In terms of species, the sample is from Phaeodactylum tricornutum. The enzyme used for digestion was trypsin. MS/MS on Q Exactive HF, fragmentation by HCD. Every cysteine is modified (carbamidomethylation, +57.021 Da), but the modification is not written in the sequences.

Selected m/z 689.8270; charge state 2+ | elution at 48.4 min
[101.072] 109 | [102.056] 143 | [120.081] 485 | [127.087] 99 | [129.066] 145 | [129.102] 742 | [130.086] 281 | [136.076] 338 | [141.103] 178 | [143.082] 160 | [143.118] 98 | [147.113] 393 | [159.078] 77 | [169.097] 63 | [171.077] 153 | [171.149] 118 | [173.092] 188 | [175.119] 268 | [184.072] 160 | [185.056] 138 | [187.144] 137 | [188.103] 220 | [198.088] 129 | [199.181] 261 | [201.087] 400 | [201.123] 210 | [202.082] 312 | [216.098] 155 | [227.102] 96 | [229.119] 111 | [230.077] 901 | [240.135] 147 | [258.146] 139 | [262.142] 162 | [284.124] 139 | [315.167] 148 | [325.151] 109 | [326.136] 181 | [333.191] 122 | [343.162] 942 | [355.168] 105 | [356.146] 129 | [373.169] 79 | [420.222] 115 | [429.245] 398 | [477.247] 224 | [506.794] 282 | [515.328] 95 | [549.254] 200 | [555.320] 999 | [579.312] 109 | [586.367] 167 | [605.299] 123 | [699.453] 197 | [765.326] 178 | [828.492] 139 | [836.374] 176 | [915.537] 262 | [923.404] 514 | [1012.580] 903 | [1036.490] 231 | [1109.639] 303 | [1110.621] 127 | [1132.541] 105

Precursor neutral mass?
(m/z − 1.00728) × 2 = 1377.639 Da.

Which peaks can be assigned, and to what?
147.11: y1 +K | 333.19: y2 +W | 420.22: y3 +S | 477.25: y4 +G | 605.30: y5 +Q | 836.37: y7 +AC | 923.40: y8 +S | 1036.49: y9 +L | 230.08: b2 +ND | 343.16: b3 +L | 129.10: y1-H2O | 130.09: y1-NH3 | 1132.54: y10-NH3 | 325.15: b3-H2O | 326.14: b3-NH3 | 202.08: a2 | 315.17: a3 | 101.07: imm(Q)

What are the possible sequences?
{"NDLLSACQGSWK": "99%"}

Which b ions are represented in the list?
b2 and b3.